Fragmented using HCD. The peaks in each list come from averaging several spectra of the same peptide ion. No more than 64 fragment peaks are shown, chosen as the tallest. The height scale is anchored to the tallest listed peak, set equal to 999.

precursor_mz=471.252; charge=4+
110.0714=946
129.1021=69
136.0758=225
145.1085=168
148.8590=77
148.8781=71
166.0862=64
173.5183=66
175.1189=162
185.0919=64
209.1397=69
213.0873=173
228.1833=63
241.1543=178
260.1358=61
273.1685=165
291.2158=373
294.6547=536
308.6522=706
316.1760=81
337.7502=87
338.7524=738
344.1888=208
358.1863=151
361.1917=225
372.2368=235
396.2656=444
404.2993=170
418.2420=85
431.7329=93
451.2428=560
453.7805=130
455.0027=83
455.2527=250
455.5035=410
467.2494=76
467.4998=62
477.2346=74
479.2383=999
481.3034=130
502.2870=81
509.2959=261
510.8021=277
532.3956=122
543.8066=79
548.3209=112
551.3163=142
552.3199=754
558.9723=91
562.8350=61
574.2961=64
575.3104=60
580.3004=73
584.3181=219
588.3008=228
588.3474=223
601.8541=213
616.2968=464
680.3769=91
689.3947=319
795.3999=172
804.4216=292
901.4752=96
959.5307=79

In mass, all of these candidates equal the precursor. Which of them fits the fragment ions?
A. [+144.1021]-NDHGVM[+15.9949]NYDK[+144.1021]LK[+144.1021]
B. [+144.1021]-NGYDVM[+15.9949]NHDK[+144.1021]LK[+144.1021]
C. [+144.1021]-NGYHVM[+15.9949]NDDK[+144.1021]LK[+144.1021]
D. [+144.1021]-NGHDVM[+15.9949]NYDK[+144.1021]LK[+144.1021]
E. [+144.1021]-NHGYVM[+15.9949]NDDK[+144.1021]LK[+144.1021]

Option C.

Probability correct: 99%
Peak assignments: 110.0714 immonium H; 136.0758 immonium Y; 145.1085 whole tag; 291.2158 y1; 308.6522 b4(2+); 316.1760 b2; 338.7524 y3(2+); 358.1863 b5(2+); 396.2656 y4(2+); 404.2993 y2; 451.2428 a3; 453.7805 y5(2+); 455.2527 precursor-CH4SO(4+); 455.5035 precursor-CH4SO(4+)+i; 479.2383 b3; 502.2870 y6-NH3(2+); 510.8021 y6(2+); 552.3199 y7-CH4SO(2+); 575.3104 y7-H2O(2+); 584.3181 y7(2+); 588.3008 a4; 616.2968 b4